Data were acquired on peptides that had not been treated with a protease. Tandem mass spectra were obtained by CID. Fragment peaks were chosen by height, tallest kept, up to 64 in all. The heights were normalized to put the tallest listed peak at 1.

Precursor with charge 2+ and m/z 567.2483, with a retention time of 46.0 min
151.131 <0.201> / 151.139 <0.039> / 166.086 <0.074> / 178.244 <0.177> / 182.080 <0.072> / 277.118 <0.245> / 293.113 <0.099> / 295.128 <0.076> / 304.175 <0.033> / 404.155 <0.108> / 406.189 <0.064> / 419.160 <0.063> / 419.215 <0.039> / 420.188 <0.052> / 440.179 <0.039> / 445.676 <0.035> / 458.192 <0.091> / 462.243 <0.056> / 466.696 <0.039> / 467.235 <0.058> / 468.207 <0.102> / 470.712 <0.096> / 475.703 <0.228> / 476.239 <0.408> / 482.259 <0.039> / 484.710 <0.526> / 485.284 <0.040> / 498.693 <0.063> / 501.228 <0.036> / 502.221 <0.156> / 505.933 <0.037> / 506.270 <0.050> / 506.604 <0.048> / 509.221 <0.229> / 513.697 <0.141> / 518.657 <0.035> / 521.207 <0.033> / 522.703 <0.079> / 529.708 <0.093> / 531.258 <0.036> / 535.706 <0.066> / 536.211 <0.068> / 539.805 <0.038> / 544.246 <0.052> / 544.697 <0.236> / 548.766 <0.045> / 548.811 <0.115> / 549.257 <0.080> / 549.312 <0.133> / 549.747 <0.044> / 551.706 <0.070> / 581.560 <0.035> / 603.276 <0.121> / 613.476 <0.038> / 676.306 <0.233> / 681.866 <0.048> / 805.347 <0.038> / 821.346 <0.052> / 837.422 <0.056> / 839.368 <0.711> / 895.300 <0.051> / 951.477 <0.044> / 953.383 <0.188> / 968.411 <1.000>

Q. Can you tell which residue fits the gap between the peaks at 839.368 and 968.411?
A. The observed gap, 129.043, agrees with the residue mass of glutamate (E), 129.043.

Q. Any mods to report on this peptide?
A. None.

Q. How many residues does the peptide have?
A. Residue count: 9.

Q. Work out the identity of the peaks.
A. 166.09 -> y1, 295.13 -> y2, 458.19 -> y3, 304.18 -> b2, 676.31 -> b6, 839.37 -> b7, 420.19 -> b7^2+, 968.41 -> b8, 484.71 -> b8^2+, 277.12 -> y2-H2O, 440.18 -> y3-H2O, 475.70 -> b8-H2O^2+, 293.11 -> internal YE

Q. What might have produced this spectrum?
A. FREDGAYEF [99%]

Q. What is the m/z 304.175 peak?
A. At m/z 304.175: b2, corresponding to the first 2 residues (FR), charge 1+.

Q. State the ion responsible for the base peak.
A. The ion observed at m/z 968.411 is b8. It represents the first 8 residues (FREDGAYE), charge 1+.

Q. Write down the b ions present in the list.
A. b2, b6, b7 and b8.

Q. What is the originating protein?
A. NEDD4-binding protein 2-like 1 (N4BP2L1, Q5TBK1), residues 79 to 87.